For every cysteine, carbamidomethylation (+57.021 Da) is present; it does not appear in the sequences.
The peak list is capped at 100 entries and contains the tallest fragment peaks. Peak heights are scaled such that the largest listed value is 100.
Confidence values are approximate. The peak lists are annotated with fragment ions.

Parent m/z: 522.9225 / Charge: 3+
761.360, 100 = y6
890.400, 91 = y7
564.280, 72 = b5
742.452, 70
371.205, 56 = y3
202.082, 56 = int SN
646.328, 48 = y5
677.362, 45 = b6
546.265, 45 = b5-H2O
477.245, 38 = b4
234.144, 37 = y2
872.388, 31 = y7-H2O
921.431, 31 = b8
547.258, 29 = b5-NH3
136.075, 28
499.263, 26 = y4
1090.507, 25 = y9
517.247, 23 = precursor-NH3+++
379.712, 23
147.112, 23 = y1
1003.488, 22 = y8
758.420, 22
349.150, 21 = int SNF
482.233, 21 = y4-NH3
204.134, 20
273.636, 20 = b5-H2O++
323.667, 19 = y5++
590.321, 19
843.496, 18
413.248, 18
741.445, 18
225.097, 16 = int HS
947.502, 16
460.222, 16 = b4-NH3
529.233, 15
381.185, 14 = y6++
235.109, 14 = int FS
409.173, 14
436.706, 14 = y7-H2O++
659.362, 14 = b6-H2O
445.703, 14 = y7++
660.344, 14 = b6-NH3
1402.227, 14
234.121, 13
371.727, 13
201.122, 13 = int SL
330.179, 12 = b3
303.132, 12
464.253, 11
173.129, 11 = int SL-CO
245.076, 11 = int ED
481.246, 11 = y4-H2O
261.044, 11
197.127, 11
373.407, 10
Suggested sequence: KSNFSLEDFQHSK [99%]
Mass error: -1.1 ppm
Matched intensity: 74%
Bond coverage: 10 of 12
Observed mass: 1565.746 Da

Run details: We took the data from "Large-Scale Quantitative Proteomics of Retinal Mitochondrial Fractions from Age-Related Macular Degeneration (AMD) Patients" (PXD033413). The origin of the sample is Homo sapiens. Proteolysis: trypsin. Measurements were performed with Orbitrap Fusion Lumos as the instrument.